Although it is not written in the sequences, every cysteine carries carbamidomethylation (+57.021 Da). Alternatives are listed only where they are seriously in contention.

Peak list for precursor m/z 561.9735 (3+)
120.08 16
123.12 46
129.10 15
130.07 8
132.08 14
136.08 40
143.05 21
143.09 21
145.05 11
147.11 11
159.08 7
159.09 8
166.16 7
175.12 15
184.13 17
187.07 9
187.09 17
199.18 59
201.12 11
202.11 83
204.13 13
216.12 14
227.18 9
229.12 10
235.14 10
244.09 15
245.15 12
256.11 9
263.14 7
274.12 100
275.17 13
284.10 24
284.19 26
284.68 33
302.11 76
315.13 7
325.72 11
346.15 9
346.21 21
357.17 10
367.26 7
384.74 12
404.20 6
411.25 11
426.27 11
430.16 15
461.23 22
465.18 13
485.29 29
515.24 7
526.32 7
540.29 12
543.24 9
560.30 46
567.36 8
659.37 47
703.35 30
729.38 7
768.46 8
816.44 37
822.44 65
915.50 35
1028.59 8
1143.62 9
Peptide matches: {"LIGEQDIVLYEHVR": 0.99}
Mass error: -0.3 ppm | Explained intensity: 22% | Bond coverage: 9 of 13 | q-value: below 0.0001 | From protein: Pyrophosphate-dependent phosphofructose kinase (Esi_0437_0013, D7G165) | Location: 221-234 | Species: Ectocarpus siliculosus
Fragment matches:
199.18 a2
136.08 imm Y
816.44 y6
915.50 y7
703.35 y5
430.16 internal GEQD
175.12 y1
540.29 y4
411.25 y3
1143.62 y9
227.18 b2
1028.59 y8
729.38 y12 2+
Likely interfering peptide: DWYVVDAAGK, 2+, precursor 562.27. Ions: y1 147.11, y2 204.13, y3 275.17, b2 302.11, y4 346.21, y5 461.23, b3 465.18, y6 560.30, y7 659.37, y8 822.44

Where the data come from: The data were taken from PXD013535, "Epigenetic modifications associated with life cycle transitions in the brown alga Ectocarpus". The sample was obtained from Ectocarpus siliculosus. Sample conditions: strain: Ec32; material: histones from isolated nuclei; extract: acid-extracted histones, SDS-PAGE gel band, protease digest. The protease here was trypsin. Note that the data were acquired on Q Exactive HF-X with HCD fragmentation.